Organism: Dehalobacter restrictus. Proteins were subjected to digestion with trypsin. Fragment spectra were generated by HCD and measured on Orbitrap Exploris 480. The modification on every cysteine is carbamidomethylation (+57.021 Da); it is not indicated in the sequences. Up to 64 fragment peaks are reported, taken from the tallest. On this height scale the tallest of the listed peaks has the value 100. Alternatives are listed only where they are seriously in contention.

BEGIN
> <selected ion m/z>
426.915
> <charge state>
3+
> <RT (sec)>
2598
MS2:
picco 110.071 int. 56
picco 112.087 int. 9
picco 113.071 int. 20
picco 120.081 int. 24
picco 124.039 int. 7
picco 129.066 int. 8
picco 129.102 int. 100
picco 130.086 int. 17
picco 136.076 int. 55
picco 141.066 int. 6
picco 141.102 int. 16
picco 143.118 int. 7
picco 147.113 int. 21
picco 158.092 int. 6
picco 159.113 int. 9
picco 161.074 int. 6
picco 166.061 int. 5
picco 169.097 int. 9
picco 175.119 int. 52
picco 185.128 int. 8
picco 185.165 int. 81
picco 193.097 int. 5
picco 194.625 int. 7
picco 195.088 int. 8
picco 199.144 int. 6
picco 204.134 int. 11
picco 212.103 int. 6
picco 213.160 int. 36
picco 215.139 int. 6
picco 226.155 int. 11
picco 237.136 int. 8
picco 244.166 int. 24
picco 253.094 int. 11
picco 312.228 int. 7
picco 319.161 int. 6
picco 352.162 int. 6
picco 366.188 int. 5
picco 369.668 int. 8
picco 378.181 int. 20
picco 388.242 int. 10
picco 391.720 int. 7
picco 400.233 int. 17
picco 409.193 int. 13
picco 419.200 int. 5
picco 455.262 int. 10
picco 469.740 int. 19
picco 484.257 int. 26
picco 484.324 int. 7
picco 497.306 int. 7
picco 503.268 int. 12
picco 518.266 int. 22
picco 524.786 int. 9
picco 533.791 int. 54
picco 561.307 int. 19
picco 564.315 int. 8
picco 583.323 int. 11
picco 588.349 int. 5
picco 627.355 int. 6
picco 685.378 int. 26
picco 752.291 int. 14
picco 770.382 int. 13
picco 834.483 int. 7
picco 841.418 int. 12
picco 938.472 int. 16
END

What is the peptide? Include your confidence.
- LVVIVHDDGRR 99%

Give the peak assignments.
* 175.12 = y1
* 388.24 = y3
* 194.63 = y3(2+)
* 503.27 = y4
* 378.18 = y6(2+)
* 484.26 = y8(2+)
* 533.79 = y9(2+)
* 583.32 = y10(2+)
* 213.16 = b2
* 312.23 = b3
* 158.09 = y1-NH3
* 369.67 = y6-NH3(2+)
* 419.20 = y7-NH3(2+)
* 524.79 = y9-H2O(2+)
* 185.17 = a2
* 352.16 = VHD internal
* 110.07 = imm(H)
* 112.09 = imm(R-NH3)

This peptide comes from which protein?
Potassium:proton antiporter (GQ588_08725, A0A857DH99), residues 26 to 36.

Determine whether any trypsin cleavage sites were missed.
1 found, after R10.